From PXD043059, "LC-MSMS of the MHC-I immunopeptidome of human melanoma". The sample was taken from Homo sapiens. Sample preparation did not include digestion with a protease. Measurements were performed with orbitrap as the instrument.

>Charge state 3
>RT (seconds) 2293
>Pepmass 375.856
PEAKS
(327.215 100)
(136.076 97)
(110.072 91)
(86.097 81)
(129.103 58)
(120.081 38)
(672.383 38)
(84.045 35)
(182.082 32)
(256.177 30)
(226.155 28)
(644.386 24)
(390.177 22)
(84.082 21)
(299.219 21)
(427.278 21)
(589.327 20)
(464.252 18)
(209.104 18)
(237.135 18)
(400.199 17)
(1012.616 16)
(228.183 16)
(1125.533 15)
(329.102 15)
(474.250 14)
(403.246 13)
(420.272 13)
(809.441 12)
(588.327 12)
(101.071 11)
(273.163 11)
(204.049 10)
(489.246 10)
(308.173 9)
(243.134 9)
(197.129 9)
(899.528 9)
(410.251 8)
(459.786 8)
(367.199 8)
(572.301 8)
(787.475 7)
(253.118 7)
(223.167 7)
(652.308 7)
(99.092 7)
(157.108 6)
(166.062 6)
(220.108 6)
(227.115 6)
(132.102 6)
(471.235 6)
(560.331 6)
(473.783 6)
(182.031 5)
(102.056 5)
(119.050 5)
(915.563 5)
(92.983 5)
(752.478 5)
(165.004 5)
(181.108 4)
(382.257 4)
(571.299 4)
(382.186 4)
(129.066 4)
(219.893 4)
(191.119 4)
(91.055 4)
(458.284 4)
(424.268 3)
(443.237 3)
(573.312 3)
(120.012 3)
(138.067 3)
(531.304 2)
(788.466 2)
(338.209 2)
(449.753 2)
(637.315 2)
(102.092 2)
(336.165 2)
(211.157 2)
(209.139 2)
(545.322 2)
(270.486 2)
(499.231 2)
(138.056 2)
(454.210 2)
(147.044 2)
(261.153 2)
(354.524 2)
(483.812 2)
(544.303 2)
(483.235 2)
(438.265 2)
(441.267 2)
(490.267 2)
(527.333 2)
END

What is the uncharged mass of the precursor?
Computed: 1124.546 Da. Method: (m/z − 1.00728) × 3.

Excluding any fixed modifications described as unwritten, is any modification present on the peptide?
Yes, the peptide carries oxidation on M4.

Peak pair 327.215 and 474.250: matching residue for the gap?
The residue mass of methionine (M) with oxidation is 147.035, which matches the gap of 147.035.

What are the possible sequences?
* RVAM(ox)YVHAY 0.99

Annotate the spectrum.
y1 +Y at 182.08, y2 +A at 253.12, y3 +H at 390.18, y4 +V at 489.25, y5 +Y at 652.31, b2 +RV at 256.18, b3 +A at 327.22, b4 +M(ox) at 474.25, b5 +Y at 637.32, y4-H2O at 471.24, b4-CH4SO at 410.25, b5-CH4SO at 573.31, b6-CH4SO at 672.38, b7-CH4SO at 809.44, a2 at 228.18, a3 at 299.22, parent-CH4SO³⁺ at 354.52, internal-VHA at 308.17, internal-YVH at 400.20, immonium H at 110.07, immonium Y at 136.08

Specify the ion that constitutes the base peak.
The signal at m/z 327.215 corresponds to b3, namely the first 3 residues (RVA), charge 1+.

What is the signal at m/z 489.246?
The m/z 489.246 peak is y4, meaning the last 4 residues (VHAY), charge 1+.